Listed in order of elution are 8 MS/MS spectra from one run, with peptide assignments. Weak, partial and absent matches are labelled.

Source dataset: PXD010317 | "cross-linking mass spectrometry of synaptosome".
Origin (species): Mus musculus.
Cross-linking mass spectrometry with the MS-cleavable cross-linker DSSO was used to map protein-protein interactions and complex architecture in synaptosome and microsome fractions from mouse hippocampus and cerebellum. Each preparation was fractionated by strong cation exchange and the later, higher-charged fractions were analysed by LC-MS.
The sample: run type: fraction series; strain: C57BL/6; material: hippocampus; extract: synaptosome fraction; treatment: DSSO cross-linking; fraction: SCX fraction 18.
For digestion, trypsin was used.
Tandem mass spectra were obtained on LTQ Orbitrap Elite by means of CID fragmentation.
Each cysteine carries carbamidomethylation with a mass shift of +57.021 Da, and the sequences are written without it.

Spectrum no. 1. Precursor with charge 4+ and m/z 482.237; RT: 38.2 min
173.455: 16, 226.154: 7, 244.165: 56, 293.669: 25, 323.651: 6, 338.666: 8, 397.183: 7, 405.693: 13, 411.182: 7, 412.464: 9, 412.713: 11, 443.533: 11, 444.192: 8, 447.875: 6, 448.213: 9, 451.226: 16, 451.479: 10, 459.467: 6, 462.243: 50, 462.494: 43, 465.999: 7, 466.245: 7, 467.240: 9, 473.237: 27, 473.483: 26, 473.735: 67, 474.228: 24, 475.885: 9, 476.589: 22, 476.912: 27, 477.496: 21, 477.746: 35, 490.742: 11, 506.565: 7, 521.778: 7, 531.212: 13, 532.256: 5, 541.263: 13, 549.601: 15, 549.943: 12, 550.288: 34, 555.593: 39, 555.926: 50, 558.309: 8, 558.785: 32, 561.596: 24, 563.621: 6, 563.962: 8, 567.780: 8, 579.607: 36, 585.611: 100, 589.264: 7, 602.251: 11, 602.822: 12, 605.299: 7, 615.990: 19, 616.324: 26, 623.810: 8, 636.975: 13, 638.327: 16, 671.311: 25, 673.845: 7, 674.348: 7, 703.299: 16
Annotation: no ion series assigned
Top candidate: no peptide assigned

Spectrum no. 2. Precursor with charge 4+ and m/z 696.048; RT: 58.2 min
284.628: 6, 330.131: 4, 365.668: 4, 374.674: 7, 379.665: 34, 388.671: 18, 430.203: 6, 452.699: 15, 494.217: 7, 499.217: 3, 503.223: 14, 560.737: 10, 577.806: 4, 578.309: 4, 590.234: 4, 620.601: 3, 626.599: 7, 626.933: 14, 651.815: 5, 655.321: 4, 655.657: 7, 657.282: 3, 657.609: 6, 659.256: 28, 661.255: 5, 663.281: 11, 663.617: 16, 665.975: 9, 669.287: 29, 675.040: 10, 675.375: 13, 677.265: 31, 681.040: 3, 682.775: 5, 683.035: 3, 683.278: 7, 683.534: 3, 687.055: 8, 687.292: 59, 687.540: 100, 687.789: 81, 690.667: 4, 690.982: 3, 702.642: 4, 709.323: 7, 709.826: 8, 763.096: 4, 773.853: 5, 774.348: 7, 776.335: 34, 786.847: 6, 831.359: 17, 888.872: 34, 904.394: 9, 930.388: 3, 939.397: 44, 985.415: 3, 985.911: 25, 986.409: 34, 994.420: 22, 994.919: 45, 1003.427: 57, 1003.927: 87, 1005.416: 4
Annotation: 651.815 -> y10²⁺ | 709.323 -> y11²⁺ +D | 773.853 -> y12²⁺ +E | 831.359 -> y13²⁺ +D | 888.872 -> y14²⁺ +D | 939.397 -> y15²⁺ +T | 626.599 -> y15³⁺ | 1003.427 -> y16²⁺ +Q | 669.287 -> y16³⁺ | 430.203 -> b4 | 590.234 -> b5 +C | 677.265 -> b6 +S | 776.335 -> b7 +V | 388.671 -> b7²⁺ | 904.394 -> b8 +Q | 452.699 -> b8²⁺ | 503.223 -> b9²⁺ +T | 560.737 -> b10²⁺ +D | 682.775 -> b12²⁺ +DE | 930.388 -> y15-H2O²⁺ | 994.420 -> y16-H2O²⁺ | 994.919 -> y16-NH3²⁺ | 659.256 -> b6-H2O | 330.131 -> b6-H2O²⁺ | 379.665 -> b7-H2O²⁺ | 494.217 -> b9-H2O²⁺ | 626.933 -> y15³⁺ iso1 | 683.278 -> b12²⁺ iso1 | 709.826 -> y11²⁺ iso1 | 1003.927 -> y16²⁺ iso1
Top candidate: RSADCSVQTDDEDNADW[Dioxidation]EQPVRR - 0.35; else none of these - 0.65

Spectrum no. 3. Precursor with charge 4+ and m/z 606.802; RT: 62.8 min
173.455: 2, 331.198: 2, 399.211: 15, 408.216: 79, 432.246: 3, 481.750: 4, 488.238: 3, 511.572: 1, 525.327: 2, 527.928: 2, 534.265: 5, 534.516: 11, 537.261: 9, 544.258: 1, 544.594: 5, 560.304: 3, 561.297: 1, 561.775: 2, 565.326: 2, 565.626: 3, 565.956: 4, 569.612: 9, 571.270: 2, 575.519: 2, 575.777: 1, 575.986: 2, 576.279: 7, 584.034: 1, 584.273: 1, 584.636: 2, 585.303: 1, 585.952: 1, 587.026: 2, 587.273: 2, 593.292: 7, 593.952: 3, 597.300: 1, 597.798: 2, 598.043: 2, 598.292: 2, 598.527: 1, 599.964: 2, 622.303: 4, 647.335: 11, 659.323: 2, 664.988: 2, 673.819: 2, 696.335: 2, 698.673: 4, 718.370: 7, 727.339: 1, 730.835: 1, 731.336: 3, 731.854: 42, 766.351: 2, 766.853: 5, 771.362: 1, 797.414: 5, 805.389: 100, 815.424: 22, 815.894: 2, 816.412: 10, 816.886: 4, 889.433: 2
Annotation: 331.198 -> y3 +PSK | 432.246 -> y4 +T | 560.304 -> y5 +Q | 647.335 -> y6 +S | 718.370 -> y7 +A | 815.424 -> y8 +P | 408.216 -> y8²⁺ | 481.750 -> y9²⁺ +F | 696.335 -> b14²⁺ | 731.854 -> b15²⁺ +A | 488.238 -> b15³⁺ | 805.389 -> b16²⁺ +F | 537.261 -> b16³⁺ | 569.612 -> b17³⁺ +P | 889.433 -> b18²⁺ +A | 593.292 -> b18³⁺ | 622.303 -> b19³⁺ +S | 664.988 -> b20³⁺ +Q | 698.673 -> b21³⁺ +T | 797.414 -> y8-H2O | 399.211 -> y8-H2O²⁺
Top candidate: RSLEPSENVHGAGGAFPASQTPSK - 0.90
Organism: Mus musculus
Stretches of unproven order: R1-G14, P22-K24

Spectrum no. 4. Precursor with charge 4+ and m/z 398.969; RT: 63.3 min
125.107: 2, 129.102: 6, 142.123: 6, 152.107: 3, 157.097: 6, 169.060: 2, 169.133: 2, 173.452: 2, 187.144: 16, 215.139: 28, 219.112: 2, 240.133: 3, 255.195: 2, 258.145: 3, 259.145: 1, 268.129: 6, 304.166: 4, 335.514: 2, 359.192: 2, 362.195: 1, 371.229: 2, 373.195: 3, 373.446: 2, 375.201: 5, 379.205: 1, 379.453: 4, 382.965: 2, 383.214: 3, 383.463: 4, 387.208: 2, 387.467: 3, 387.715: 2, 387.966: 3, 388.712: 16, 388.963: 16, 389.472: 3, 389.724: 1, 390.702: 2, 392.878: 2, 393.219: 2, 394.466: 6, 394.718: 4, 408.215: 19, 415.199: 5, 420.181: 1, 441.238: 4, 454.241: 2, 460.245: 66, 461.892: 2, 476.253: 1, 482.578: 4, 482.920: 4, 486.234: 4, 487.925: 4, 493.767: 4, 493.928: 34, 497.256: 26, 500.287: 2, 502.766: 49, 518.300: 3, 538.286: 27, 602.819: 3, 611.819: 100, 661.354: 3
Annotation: 454.241 -> y8²⁺ | 502.766 -> y9²⁺ +P | 335.514 -> y9³⁺ | 538.286 -> y10²⁺ +A | 359.192 -> y10³⁺ | 611.819 -> y11²⁺ +F | 408.215 -> y11³⁺ | 661.354 -> y12²⁺ +V | 441.238 -> y12³⁺ | 460.245 -> y13³⁺ +G | 493.928 -> y14³⁺ +T | 215.139 -> b2 +LT | 371.229 -> b4 +GV | 518.300 -> b5 +F | 482.920 -> b14³⁺ | 129.102 -> y1-H2O | 493.767 -> y9-H2O²⁺ | 602.819 -> y11-H2O²⁺ | 500.287 -> b5-H2O | 187.144 -> a2 | 394.466 -> parent-H2O⁴⁺ | 157.097 -> int. GV | 219.112 -> int. FA | 240.133 -> int. TGV-H2O | 258.145 -> int. TGV | 304.166 -> int. GVF | 375.201 -> int. GVFA | 394.718 -> parent-H2O⁴⁺ iso1
Top candidate: LTGVFAPRPS[Formyl]TGPHK - 0.50; else LTGVFAPRPST[Formyl]GPHK - 0.30; else none of these - 0.20
The site of the modification is ambiguous.

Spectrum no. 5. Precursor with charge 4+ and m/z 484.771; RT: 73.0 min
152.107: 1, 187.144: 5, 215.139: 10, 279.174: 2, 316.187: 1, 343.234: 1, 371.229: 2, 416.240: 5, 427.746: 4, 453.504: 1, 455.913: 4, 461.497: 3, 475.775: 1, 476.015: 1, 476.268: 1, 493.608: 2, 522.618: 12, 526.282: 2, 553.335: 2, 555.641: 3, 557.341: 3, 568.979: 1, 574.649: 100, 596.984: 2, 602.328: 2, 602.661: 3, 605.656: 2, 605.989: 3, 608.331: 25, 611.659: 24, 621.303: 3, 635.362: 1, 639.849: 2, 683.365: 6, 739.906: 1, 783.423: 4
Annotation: 557.341 -> y5 | 279.174 -> y5²⁺ | 526.282 -> y9²⁺ | 639.849 -> y11²⁺ +QV | 683.365 -> y12²⁺ +S | 455.913 -> y12³⁺ | 739.906 -> y13²⁺ +I | 493.608 -> y13³⁺ | 783.423 -> y14²⁺ +S | 522.618 -> y14³⁺ | 555.641 -> y15³⁺ +V | 574.649 -> y16³⁺ +G | 608.331 -> y17³⁺ +T | 215.139 -> b2 +LT | 371.229 -> b4 +GV | 553.335 -> b6-H2O | 187.144 -> a2 | 343.234 -> a4
Top candidate: LTGVSISQVN[Deamidated]HNKPLRTA - 0.50; else LTGVSISQVNHN[Deamidated]KPLRTA - 0.40
The site of the modification is ambiguous.
Organism: Mus musculus

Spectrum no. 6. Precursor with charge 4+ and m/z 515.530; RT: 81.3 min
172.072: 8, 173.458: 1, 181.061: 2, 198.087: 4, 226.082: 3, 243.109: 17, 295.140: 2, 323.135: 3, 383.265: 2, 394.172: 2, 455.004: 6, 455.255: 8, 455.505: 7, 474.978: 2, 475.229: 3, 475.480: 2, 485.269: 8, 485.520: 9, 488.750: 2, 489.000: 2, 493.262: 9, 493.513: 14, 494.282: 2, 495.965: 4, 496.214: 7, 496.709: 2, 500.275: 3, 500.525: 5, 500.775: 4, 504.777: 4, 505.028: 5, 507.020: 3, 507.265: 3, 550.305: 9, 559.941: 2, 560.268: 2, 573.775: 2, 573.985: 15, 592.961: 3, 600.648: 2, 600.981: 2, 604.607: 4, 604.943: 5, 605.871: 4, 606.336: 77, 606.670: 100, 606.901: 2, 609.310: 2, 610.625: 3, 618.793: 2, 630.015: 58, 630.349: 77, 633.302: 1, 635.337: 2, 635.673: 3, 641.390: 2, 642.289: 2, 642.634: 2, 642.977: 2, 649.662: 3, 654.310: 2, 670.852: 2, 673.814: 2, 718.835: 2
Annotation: no ion series assigned
Top candidate: no reliable match

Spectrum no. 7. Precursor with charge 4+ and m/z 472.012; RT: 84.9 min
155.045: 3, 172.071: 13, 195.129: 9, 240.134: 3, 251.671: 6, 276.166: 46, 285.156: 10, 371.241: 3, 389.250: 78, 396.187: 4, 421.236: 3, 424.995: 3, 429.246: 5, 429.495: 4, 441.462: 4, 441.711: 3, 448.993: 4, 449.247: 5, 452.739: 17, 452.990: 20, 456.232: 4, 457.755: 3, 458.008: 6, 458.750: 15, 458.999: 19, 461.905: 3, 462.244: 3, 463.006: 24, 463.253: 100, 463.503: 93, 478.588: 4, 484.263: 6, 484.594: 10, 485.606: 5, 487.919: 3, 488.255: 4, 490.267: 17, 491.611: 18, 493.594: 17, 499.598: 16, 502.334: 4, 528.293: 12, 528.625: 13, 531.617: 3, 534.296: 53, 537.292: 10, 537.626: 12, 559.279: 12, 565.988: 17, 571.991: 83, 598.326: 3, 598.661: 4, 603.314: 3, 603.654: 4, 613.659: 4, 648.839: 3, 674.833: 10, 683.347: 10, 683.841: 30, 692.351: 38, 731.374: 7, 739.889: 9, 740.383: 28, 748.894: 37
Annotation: 276.166 -> y2 +TR | 389.250 -> y3 +L | 195.129 -> y3²⁺ | 502.334 -> y4 +L | 251.671 -> y4²⁺ | 491.611 -> y13³⁺ | 534.296 -> y14³⁺ +Q | 571.991 -> y15³⁺ +L | 429.246 -> y15⁴⁺ | 457.755 -> y16⁴⁺ +N | 172.071 -> b2 +GN | 285.156 -> b3 +L | 648.839 -> b12²⁺ | 692.351 -> b13²⁺ +S | 461.905 -> b13³⁺ | 748.894 -> b14²⁺ +L | 499.598 -> b14³⁺ | 537.292 -> b15³⁺ +L | 371.241 -> y3-H2O | 155.045 -> b2-NH3 | 396.187 -> b4-NH3 | 683.347 -> b13-H2O²⁺ | 683.841 -> b13-NH3²⁺ | 739.889 -> b14-H2O²⁺ | 740.383 -> b14-NH3²⁺ | 528.293 -> int. ERKN | 429.495 -> y15⁴⁺ iso1 | 458.008 -> y16⁴⁺ iso1 | 537.626 -> b15³⁺ iso1
Top candidate: GNLQN[Deamidated]LERKNAGSLLTR - 0.40; else GNLQNLERKN[Deamidated]AGSLLTR - 0.30; else GNLQ[Deamidated]NLERKNAGSLLTR - 0.15; else none of these - 0.15
The site of the modification is ambiguous.
Organism: Mus musculus

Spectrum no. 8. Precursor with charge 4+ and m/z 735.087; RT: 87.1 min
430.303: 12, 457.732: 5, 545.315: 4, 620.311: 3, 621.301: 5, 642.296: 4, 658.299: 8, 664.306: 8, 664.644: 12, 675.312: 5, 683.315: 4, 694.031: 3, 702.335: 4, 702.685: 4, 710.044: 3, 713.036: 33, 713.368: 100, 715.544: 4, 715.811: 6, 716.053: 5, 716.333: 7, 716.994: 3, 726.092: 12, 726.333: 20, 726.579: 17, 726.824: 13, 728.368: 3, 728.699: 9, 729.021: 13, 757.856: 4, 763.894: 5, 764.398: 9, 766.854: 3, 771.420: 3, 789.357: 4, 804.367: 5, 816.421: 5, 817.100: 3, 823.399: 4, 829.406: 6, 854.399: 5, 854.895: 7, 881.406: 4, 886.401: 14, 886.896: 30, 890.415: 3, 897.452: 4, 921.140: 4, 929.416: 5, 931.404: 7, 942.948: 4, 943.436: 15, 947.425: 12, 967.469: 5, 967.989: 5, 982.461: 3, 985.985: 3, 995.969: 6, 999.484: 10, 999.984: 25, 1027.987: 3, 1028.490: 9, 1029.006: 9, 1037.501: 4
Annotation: 642.296 -> y5 | 789.357 -> y6 +F | 890.415 -> y7 +T | 947.425 -> y8 +G | 716.333 -> b14²⁺ | 766.854 -> b15²⁺ +T | 823.399 -> b16²⁺ +L | 621.301 -> b18³⁺ +DT | 995.969 -> b19²⁺ +E | 664.306 -> b19³⁺ | 683.315 -> b20³⁺ +G | 716.994 -> b21³⁺ +T | 929.416 -> y8-H2O | 757.856 -> b15-H2O²⁺ | 664.644 -> b19³⁺ iso1
Top candidate: TRGDLSQN[Deamidated]GRGSNSTLDTEGTFNSYMK - 0.70; else TRGDLSQNGRGSN[Deamidated]STLDTEGTFNSYMK - 0.15; else none of these - 0.15
The site of the modification is ambiguous.